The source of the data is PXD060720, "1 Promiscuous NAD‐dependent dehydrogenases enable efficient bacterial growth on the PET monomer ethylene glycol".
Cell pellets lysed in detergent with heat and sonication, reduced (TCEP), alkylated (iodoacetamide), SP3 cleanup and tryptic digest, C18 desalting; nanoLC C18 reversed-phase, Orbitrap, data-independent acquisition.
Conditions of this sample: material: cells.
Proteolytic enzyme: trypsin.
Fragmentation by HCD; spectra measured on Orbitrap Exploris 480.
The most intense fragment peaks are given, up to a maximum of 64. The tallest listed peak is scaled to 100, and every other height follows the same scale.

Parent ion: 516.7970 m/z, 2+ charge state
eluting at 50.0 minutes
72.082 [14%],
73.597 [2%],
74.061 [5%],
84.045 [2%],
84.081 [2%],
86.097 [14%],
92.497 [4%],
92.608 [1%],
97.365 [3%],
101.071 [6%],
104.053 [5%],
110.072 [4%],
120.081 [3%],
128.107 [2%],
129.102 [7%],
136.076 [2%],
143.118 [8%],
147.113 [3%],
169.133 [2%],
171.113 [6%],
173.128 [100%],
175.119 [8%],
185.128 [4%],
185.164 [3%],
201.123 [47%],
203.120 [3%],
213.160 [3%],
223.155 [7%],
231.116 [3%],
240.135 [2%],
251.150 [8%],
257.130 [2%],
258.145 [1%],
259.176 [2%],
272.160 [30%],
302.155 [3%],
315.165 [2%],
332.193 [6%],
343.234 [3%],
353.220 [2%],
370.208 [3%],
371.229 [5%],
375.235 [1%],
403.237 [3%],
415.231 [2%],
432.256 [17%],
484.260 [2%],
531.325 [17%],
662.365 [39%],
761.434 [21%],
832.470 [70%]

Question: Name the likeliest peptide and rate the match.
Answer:
#1 TVAVMVGSLR (99%)

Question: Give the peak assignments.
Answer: imm. V (72.082); a1 (74.061); imm. L/I (86.097); imm. M (104.053); internal VA-CO (143.118); internal VA (171.113); a2 (173.128); y1 (175.119); b2 (201.123); internal VM-CO (203.120); internal VM (231.116); internal GSL-H2O (240.135); internal GSL (258.145); b3 (272.160); internal AVM (302.155); a4 (343.234); b4-H2O (353.220); b4 (371.229); y3 (375.235); y4-NH3 (415.231); y4 (432.256); b5-H2O (484.260); y5 (531.325); y6 (662.365); y7 (761.434); y8 (832.470)

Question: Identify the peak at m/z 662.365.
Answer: The m/z 662.365 peak is y6, meaning the last 6 residues (MVGSLR), charge 1+.

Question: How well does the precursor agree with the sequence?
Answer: m/z calculated: 516.7972. Resulting error: -0.3 ppm.